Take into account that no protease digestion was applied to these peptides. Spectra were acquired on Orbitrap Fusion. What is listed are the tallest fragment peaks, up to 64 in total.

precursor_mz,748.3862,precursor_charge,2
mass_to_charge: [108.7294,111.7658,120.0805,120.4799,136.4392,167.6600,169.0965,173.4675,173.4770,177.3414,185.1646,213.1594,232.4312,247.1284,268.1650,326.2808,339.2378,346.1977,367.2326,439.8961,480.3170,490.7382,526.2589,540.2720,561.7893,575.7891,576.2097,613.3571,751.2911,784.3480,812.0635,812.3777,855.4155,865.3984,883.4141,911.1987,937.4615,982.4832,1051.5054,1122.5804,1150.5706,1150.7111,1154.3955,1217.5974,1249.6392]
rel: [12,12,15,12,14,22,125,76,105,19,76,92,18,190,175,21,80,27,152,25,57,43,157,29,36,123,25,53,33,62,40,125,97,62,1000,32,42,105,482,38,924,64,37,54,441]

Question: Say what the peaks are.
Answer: 883.4141 [b9], 1150.5706 [b12], 1051.5054 [b11], 1249.6392 [b13], 247.1284 [y2], 268.1650 [int VPA], 526.2589 [b11 2+], 367.2326 [int VPAV], 169.0965 [b2], 575.7891 [b12 2+], 855.4155 [a9], 213.1594 [int VI], 185.1646 [int VI-CO], 784.3480 [b8], 865.3984 [b9-H2O], 480.3170 [int PAVVI], 613.3571 [y6], 490.7382 [b10 2+], 1122.5804 [a12], 346.1977 [y3]

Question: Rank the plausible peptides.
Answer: APKGDEEGVPAVVID
Assignment confidence: 99%
Other candidates: nothing close

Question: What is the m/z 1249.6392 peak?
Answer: Identity of m/z 1249.6392: b13 - the first 13 residues (APKGDEEGVPAVV), charge 1+.

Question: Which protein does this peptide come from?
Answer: Plastin-2 (LCP1, P13796), residues 307 to 321.

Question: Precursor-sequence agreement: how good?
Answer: Error in ppm: +0.8 (calculated m/z 748.3856).